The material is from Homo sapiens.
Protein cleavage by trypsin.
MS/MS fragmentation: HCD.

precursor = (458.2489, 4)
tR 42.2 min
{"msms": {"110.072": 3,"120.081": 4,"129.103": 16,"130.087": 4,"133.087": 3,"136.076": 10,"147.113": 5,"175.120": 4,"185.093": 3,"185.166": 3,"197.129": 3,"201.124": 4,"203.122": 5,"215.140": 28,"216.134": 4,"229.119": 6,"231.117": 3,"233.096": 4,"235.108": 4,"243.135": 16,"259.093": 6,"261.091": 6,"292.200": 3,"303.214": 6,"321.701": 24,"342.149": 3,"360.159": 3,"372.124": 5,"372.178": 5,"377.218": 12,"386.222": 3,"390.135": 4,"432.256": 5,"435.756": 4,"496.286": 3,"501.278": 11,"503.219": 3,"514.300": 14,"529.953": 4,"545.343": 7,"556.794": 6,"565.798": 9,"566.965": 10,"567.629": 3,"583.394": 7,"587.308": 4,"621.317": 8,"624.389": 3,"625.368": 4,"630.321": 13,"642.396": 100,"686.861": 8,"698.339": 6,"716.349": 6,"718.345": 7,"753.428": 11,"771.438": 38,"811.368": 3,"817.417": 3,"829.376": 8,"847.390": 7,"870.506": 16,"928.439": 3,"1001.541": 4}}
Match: IESKIEEMVEPLREK
ID confidence: 0.99
Other candidates: none
Mods: none; Elemental formula: C79H136N20O27S; Intensity explained: 77%; Bonds covered: 11 of 14; Source protein: UDP-glucuronic acid decarboxylase 1 (UXS1, Q8NBZ7); Neutral mass: 1828.966 Da
Ions assigned:
129.103  y1-18
130.087  y1-17
147.113  y1
201.124  int VE-28
203.122  int MV-28
215.140  a2
216.134  int SK
229.119  int VE
231.117  int MV
233.096  int EM-28
243.135  b2
259.093  int EE
261.091  int EM
321.701  y5^2
342.149  int EMV-18
360.159  int EMV
372.124  int EEM-18
372.178  int IEE
377.218  y6-18^2
386.222  y6^2
390.135  int EEM
432.256  y3
435.756  y7^2
496.286  int EPLR
501.278  y8^2
503.219  int IEEM
529.953  y13^3
545.343  y4
556.794  y9-18^2
565.798  y9^2
621.317  y10-18^2
624.389  y5-18
625.368  y5-17
630.321  y10^2
642.396  y5
686.861  y11^2
753.428  y6-18
771.438  y6
870.506  y7
1001.541  y8